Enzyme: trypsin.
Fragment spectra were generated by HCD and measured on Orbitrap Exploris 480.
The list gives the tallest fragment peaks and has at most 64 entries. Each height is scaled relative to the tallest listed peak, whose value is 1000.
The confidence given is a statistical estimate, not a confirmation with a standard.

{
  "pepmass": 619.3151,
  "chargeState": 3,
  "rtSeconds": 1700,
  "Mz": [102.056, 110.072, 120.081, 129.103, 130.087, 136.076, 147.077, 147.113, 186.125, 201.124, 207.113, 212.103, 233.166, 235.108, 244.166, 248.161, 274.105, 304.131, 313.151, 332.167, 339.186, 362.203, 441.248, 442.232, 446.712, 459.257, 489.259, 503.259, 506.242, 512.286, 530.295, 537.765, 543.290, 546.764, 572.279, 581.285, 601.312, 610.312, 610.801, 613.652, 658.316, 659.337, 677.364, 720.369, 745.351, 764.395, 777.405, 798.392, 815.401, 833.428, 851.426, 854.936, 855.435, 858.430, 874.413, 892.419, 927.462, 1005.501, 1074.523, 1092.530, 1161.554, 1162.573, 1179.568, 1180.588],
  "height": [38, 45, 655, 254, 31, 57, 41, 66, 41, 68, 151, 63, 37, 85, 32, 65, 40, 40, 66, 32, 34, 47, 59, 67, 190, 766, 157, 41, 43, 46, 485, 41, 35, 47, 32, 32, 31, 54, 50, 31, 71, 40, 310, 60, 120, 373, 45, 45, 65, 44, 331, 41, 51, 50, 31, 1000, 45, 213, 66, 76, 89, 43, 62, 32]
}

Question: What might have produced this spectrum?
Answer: FSDRITGDLSSFAPNTK
Estimated confidence: confident
Other contenders: none in contention

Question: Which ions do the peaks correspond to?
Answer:
120.081	imm. F
129.103	y1-H2O
130.087	y1-NH3
147.113	y1
201.124	internal-LS
207.113	a2
212.103	internal-PN
235.108	b2
248.161	y2
274.105	internal-TGD
313.151	internal-PNT
339.186	y6++
362.203	y3
441.248	y4-H2O
442.232	y4-NH3
446.712	b8++
459.257	y4
503.259	b9++
506.242	b4
512.286	y5-H2O
530.295	y5
537.765	b10-H2O++
581.285	b11-H2O++
601.312	b5-H2O
677.364	y6
720.369	b6
764.395	y7
851.426	y8
854.936	y16++
855.435	y16++ isotope
874.413	b8-H2O
892.419	b8
1005.501	b9
1074.523	b10-H2O
1092.530	b10
1161.554	b11-H2O
1179.568	b11

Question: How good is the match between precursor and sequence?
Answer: The calculated m/z equals 619.3110; accordingly, the error equals +6.6 ppm.

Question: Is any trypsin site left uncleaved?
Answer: Number missed: 1, directly after R4.

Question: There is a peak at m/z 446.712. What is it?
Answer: Ion b8++ is the peak at m/z 446.712: the first 8 residues (FSDRITGD), charge 2+.